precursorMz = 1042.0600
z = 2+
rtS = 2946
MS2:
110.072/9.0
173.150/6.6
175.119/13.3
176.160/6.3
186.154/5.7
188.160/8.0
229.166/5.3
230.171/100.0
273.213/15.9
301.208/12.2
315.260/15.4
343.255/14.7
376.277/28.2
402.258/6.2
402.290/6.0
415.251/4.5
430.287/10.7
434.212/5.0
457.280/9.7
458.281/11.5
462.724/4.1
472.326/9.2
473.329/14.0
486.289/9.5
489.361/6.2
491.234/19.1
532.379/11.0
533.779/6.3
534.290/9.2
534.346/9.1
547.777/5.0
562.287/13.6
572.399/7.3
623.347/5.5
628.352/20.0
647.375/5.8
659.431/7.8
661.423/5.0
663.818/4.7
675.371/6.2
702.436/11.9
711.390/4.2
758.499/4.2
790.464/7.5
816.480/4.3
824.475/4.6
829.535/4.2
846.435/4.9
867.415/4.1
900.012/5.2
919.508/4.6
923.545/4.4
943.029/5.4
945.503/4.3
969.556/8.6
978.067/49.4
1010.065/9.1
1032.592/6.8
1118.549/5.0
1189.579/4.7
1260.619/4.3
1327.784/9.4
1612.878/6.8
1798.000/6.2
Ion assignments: 175.119 is y1 +R, 532.379 is y2 +K[+229.1629], 661.423 is y3 +E, 790.464 is y4 +E, 919.508 is y5 +E, 1032.592 is y6 +L, 343.255 is b1 +[+229.1629]-L, 430.287 is b2 +S, 1327.784 is y9-CH4SO, 628.352 is b4-CH4SO, 315.260 is a1, 402.290 is a2, 1010.065 is precursor-CH4SO²⁺, 230.171 is cleaved tag
Potential peptides: {"[+229.1629]-LSM[+15.9949]DM[+15.9949]LVLEEEK[+229.1629]R": 0.90}
Modifications: a TMT 6/10/11-plex tag on the N-terminus, oxidation on M3, oxidation on M5 and a TMT 6/10/11-plex tag on K12; Theoretical neutral mass: 2082.1107 Da; Precursor mass error: -2.5 ppm; Intensity explained: 36%; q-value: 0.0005; Source protein: Ankyrin repeat domain-containing protein 2 (Ankrd2, Q9WV06); Organism: Mus musculus; Observed mass: 2082.105 Da

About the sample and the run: In terms of species, the sample is from Mus musculus. Recorded for this sample: material: skeletal muscle. The proteins underwent trypsin digestion. Measured on Q Exactive HF.